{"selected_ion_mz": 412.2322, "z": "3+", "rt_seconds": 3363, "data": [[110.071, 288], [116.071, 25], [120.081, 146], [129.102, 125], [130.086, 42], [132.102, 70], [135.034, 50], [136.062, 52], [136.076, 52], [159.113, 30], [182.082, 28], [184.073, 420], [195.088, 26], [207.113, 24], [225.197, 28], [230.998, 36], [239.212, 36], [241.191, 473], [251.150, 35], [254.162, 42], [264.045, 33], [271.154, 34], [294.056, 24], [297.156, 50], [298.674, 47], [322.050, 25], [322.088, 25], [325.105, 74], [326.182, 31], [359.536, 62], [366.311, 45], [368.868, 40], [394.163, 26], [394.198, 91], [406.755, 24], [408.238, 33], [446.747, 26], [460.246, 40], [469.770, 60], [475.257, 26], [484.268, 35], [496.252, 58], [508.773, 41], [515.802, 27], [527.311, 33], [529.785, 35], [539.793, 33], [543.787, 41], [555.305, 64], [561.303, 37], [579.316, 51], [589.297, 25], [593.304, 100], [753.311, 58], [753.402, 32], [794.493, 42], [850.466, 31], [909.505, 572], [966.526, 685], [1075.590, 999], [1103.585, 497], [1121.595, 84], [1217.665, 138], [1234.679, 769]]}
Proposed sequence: RPWRVVDGHL (99%)
Mods: none
Chemical formula: C56H87N19O13
Precursor mass error: +1.4 ppm
Share of listed intensity explained: 58%
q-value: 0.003
Protein match: General transcription factor 3C polypeptide 1 (GTF3C1, Q12789)
Taxon: Homo sapiens
Measured neutral mass: 1233.675 Da
Order not fixed by the main ion series: W3-R4, V5-D7
Annotation:
110.07  imm H
132.10  y1
251.15  y2-18
254.16  b2
298.67  b4^2
326.18  y3
446.75  b7-17^2
475.26  b8-17^2
539.79  y9^2
543.79  b9-17^2
579.32  b4-17
753.40  internal PWRVVD
909.51  b7
966.53  b8
1075.59  a9
1103.59  b9
1234.68  precursor

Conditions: Material from Homo sapiens was analysed. Sample conditions: material: primary tumor tissue (colon); clinical group: colorectal adenocarcinoma; extract: HLA class I peptides (W6/32 immunoprecipitation). Prep note: protease digestion skipped. What were the spectra measured on? Orbitrap Ascend.